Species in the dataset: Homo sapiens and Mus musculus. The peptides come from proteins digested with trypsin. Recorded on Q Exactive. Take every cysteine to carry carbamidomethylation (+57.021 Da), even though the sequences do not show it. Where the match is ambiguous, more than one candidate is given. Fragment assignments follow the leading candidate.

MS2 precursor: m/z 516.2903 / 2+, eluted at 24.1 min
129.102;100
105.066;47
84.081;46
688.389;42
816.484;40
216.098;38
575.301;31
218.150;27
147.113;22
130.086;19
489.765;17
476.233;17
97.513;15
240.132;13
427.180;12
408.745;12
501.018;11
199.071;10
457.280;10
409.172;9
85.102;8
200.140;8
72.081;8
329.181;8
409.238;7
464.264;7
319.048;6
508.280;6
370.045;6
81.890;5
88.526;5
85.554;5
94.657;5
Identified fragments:
147.113 y1 +K
218.150 y2 +A
476.233 y4 +EE
575.301 y5 +V
688.389 y6 +L
816.484 y7 +K
408.745 y7(2+)
216.098 b2 +SQ
457.280 b4 +KL
129.102 y1-H2O
130.086 y1-NH3
200.140 y2-H2O
329.181 y3-H2O
464.264 y8-NH3(2+)
199.071 b2-NH3
72.081 immonium V
84.081 immonium K-NH3
Potential peptides: {"SQKLVEEAK": 0.99}
Elemental formula: C44H78N12O16
Theoretical neutral mass: 1030.5659 Da
Precursor error: +0.2 ppm
Intensity explained: 71%
Cleavages seen: 6 of 8